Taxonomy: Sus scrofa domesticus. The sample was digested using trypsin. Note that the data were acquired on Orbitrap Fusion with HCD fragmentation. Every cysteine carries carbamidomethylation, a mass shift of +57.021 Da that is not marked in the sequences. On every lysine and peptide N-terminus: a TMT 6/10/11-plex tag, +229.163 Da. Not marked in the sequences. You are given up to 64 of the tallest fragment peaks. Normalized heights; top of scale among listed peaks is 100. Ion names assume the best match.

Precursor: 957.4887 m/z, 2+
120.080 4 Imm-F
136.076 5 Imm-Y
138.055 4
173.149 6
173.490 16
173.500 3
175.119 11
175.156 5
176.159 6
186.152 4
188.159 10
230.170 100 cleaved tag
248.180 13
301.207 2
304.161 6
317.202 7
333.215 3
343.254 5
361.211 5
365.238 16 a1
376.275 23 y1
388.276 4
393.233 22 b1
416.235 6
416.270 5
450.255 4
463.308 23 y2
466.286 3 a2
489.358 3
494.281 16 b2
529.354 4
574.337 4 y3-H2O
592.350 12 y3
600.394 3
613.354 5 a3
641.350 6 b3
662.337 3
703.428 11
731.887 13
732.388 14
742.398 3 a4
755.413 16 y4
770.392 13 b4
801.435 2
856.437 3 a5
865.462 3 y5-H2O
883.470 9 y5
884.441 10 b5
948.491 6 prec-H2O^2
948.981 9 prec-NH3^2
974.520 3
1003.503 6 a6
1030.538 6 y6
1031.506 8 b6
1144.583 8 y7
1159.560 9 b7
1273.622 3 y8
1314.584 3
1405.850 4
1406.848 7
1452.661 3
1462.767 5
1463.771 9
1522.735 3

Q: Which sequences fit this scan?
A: YTFENFQYESK (very strong, 99%)

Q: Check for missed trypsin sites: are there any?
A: Count: 0.

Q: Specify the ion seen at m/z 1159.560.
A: The signal at m/z 1159.560 is annotated b7: the first 7 residues (YTFENFQ), charge 1+.

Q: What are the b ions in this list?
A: b1, b2, b3, b4, b5, b6 and b7.

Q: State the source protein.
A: Myozenin 2 (A0A4X1V397), residues 68 to 78 (other genes whose proteins hold it: 1).